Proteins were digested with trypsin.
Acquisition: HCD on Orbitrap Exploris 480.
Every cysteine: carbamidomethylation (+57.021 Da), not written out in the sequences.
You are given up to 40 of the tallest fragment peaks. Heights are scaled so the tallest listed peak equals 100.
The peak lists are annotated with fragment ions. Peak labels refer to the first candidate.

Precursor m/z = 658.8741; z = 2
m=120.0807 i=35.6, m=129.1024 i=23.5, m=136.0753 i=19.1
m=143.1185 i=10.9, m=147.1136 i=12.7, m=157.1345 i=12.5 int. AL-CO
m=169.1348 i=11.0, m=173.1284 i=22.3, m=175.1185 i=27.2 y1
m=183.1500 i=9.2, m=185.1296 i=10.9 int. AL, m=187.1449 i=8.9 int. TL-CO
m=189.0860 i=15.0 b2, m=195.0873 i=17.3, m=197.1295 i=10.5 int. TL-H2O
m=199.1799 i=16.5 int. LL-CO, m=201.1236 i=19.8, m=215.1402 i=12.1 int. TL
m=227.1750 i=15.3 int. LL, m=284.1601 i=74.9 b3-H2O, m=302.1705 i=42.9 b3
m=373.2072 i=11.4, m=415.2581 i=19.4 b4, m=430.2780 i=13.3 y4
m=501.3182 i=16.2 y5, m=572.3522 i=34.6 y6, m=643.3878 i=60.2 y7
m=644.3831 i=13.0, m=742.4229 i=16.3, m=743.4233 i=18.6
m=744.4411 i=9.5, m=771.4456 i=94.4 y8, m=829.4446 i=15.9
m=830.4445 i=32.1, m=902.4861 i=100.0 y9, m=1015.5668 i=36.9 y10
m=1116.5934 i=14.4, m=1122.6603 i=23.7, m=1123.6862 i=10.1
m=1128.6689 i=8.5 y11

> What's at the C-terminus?
Arginine (R).

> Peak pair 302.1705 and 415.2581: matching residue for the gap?
Peak-to-peak difference 113.0876; matches leucine or isoleucine (L/I), residue mass 113.0841.

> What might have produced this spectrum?
STLLMQAAAALAR
Conf.: 0.99

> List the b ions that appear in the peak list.
b2, b3 and b4.

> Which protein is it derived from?
DNA repair protein RadA (radA, Q1MJ17, Rhizobium johnstonii), residues 104 to 116 (shared; other genes: 1).

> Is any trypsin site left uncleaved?
The peptide contains none.

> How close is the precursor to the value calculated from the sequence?
Computed m/z 658.8714, giving +4.1 ppm error.